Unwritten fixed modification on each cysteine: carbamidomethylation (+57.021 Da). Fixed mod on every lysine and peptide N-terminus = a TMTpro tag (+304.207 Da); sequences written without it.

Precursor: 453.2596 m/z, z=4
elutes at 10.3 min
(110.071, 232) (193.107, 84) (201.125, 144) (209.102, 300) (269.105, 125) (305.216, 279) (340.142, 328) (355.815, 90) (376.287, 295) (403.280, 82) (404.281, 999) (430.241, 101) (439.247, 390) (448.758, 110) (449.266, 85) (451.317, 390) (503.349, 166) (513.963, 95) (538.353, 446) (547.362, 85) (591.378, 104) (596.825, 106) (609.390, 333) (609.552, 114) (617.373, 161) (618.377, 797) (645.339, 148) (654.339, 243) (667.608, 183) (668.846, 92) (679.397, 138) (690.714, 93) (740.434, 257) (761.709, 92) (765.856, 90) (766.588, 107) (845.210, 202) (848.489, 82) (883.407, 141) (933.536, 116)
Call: VVDLMAHMASK (prob. 99%)
PTMs: only the fixed ones; Formula: C67[13C]14H138N16[15N]4O21S2; Error: -2.5 ppm; Bond coverage: 8 of 10; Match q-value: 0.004; Taxon: Homo sapiens
Assigned peaks: 110.071 = imm(H); 209.102 = internal AH; 269.105 = internal HM; 305.216 = intact tag; 340.142 = internal MAH; 376.287 = a1; 404.281 = b1; 430.241 = y5-H2O 2+; 439.247 = y5 2+; 448.758 = prec-H2O 4+; 451.317 = y1; 503.349 = b2; 538.353 = y2; 591.378 = y3-H2O; 596.825 = y8 2+; 609.390 = y3; 618.377 = b3; 645.339 = y9-H2O 2+; 654.339 = y9 2+; 740.434 = y4; 933.536 = b6

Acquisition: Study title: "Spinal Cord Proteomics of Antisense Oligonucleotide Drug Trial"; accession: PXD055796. Organism of origin: Homo sapiens. The sample: run type: fraction series; material: spinal cord tissue; extract: high-pH reversed-phase peptide fraction; fraction: 43. Digested with trypsin. Instrument: Orbitrap Astral, HCD.